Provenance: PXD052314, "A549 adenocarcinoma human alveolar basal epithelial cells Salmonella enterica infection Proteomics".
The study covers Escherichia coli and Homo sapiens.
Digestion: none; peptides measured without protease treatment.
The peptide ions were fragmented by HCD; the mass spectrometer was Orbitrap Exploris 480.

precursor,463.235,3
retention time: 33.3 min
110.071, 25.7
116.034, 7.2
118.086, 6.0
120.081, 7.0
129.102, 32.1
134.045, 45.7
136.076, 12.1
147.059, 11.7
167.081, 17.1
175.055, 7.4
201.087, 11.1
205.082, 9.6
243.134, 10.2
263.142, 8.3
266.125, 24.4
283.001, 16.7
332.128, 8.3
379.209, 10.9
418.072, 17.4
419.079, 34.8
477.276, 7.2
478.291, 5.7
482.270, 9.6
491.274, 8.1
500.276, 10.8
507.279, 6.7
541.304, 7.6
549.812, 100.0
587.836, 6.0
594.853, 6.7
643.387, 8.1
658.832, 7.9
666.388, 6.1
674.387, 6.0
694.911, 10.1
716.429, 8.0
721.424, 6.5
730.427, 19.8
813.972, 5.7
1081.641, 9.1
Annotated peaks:
ion	m/z
y1	118.086
y9^2	549.812
y11^2	658.832
b2	175.055
y4-H2O	477.276
y9-NH3^2	541.304
a2	147.059
immonium H	110.071
immonium Y	136.076
Ranking:
1. ACDPRHGRYLTV	90%
Mods: none; Chemical formula: C59H94N20O17S; Theoretical neutral mass: 1386.6827 Da; Matched intensity: 32%; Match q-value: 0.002; Measured neutral mass: 1386.683 Da